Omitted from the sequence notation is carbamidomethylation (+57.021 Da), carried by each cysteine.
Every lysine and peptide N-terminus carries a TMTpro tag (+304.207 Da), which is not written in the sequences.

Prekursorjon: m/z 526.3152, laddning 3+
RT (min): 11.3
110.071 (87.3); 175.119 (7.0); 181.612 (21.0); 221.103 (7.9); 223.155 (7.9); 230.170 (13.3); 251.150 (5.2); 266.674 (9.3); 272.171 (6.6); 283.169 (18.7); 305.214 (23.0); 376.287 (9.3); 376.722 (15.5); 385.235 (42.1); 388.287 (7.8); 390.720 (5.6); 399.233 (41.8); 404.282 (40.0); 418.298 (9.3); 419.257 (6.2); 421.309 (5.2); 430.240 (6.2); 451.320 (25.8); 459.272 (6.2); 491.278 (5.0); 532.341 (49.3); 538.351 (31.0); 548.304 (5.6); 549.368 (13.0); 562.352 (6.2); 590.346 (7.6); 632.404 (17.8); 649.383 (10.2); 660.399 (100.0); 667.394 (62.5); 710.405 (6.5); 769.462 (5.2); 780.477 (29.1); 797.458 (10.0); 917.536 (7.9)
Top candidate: VQQHIESK (very high, 99%)
Chemical formula: C57[13C]14H119N15[15N]4O20; Calculated mass: 1575.9230 Da; Error: +0.5 ppm; Share of listed intensity explained: 72%; Cleavages seen: 7 of 7; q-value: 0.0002; Protein: DNA mismatch repair protein Mlh1 (MLH1, P40692); Organism: Homo sapiens; Neutral mass: 1575.924 Da
Peak identities:
110.071 (87.3) "immonium H"; 175.119 (7.0) "?"; 181.612 (21.0) "?"; 221.103 (7.9) "?"; 223.155 (7.9) "internal HI-CO"; 230.170 (13.3) "?"; 251.150 (5.2) "internal HI"; 266.674 (9.3) "?"; 272.171 (6.6) "?"; 283.169 (18.7) "?"; 305.214 (23.0) "tag ion"; 376.287 (9.3) "a1"; 376.722 (15.5) "?"; 385.235 (42.1) "?"; 388.287 (7.8) "?"; 390.720 (5.6) "b4-NH3(2+)"; 399.233 (41.8) "b4(2+)"; 404.282 (40.0) "b1"; 418.298 (9.3) "?"; 419.257 (6.2) "?"; 421.309 (5.2) "?"; 430.240 (6.2) "?"; 451.320 (25.8) "y1"; 459.272 (6.2) "y5(2+)"; 491.278 (5.0) "?"; 532.341 (49.3) "b2"; 538.351 (31.0) "y2"; 548.304 (5.6) "?"; 549.368 (13.0) "?"; 562.352 (6.2) "?"; 590.346 (7.6) "?"; 632.404 (17.8) "a3"; 649.383 (10.2) "y3-H2O"; 660.399 (100.0) "b3"; 667.394 (62.5) "y3"; 710.405 (6.5) "?"; 769.462 (5.2) "a4"; 780.477 (29.1) "y4"; 797.458 (10.0) "b4"; 917.536 (7.9) "y5"

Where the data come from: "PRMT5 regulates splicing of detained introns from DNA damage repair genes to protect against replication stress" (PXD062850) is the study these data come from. The biological material was derived from Homo sapiens. Experimental condition: material: Merkel cell carcinoma cells. The digest was prepared with trypsin. The spectra come from Orbitrap Eclipse, and fragmentation was by HCD.